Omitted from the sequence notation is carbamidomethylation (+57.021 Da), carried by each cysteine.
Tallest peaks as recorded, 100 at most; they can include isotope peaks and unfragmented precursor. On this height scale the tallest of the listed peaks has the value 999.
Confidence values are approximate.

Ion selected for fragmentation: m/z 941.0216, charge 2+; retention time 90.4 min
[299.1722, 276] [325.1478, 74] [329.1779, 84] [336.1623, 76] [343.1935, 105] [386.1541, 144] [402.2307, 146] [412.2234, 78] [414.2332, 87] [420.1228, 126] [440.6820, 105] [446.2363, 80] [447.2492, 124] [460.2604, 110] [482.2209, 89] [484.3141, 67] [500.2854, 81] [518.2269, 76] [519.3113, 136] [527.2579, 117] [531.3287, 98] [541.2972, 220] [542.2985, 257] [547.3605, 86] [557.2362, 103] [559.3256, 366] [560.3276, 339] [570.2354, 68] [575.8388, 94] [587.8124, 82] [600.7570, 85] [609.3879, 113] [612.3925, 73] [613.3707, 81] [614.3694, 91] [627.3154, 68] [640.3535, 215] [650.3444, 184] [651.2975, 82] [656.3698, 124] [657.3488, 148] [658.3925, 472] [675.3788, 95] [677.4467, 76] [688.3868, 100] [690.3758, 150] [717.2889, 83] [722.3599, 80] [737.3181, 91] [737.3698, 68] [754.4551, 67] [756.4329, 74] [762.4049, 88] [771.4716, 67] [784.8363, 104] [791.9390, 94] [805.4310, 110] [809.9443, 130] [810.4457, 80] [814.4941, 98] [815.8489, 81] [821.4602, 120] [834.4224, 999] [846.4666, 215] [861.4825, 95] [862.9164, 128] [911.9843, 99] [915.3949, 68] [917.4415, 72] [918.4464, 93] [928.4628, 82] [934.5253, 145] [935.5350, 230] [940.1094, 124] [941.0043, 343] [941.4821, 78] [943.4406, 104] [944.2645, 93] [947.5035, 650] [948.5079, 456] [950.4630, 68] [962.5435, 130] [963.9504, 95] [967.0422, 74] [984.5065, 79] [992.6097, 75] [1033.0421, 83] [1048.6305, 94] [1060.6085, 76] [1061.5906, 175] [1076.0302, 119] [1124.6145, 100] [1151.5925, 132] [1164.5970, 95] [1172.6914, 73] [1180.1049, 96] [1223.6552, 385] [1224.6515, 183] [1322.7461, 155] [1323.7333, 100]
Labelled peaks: 299.17 = b3 | 446.24 = b4 | 531.33 = a5 | 542.30 = b5-NH3 | 559.33 = b5 | 650.34 = y6 | 658.39 = b6 | 737.37 = y7 | 791.94 = y14²⁺ | 821.46 = b7 | 834.42 = y8 | 934.53 = b8 | 947.50 = y9 | 948.51 = y9 isotope | 1060.61 = y10 | 1223.66 = y11 | 1224.65 = y11 isotope | 1322.75 = y12
Leading candidate: LGQFLVYLLPSSSISEK, probability 0.99
Chemical formula: C88H141N19O26
Error: -0.5 ppm
Explained intensity: 36%
Bonds covered: 9 of 16
Observed mass: 1880.029 Da

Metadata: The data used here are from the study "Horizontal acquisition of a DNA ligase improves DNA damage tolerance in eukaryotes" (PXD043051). Material from Adineta vaga was analysed. Conditions of this sample: material: whole animal soluble protein extract. Cleaved with trypsin. These spectra were measured on timsTOF Pro.